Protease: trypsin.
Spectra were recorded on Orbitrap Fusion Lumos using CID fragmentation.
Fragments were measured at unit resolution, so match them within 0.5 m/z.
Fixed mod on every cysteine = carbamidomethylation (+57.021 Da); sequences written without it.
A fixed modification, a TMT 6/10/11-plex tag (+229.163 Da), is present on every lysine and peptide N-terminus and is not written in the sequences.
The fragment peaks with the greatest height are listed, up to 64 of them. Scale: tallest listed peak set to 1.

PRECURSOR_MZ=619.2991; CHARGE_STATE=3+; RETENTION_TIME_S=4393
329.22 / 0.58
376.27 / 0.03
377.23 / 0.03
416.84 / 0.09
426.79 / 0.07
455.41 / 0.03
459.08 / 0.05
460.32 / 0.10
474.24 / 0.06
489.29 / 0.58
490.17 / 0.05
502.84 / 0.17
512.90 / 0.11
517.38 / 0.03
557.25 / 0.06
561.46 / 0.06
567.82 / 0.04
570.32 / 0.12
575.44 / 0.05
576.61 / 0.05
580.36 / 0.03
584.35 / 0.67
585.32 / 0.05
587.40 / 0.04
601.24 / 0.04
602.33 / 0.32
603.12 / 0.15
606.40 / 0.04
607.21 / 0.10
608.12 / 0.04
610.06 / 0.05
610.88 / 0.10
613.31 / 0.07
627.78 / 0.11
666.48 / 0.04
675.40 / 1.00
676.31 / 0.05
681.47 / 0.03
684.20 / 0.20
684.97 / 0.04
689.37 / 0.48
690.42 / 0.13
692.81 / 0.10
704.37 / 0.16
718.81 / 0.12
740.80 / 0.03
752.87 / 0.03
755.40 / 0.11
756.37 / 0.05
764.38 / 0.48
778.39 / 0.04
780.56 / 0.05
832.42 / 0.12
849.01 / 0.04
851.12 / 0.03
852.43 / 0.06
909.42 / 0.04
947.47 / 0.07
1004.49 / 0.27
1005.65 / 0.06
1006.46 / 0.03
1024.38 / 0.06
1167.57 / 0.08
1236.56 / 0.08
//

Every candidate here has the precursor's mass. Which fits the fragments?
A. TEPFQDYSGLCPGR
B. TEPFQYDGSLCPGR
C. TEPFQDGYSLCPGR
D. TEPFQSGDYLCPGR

Option C.

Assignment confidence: 0.99
Peaks accounted for: 329.22 -> y3 | 416.84 -> b5^2 | 426.79 -> y7^2 | 455.41 -> y8^2 | 460.32 -> b2 | 489.29 -> y4 | 490.17 -> y4+i | 502.84 -> b7^2 | 512.90 -> y9^2 | 557.25 -> b3 | 567.82 -> y10-H2O^2 | 584.35 -> b8^2 or y5-H2O | 602.33 -> y5 | 627.78 -> b9^2 | 675.40 -> b10-H2O^2 | 684.20 -> b10^2 | 689.37 -> y6 | 690.42 -> y6+i | 704.37 -> b4 | 755.40 -> b11-H2O^2 | 764.38 -> b11^2 | 832.42 -> b5 | 852.43 -> y7 | 909.42 -> y8 | 947.47 -> b6 | 1004.49 -> b7 | 1005.65 -> b7+i | 1024.38 -> y9 | 1167.57 -> b8 | 1236.56 -> b9-H2O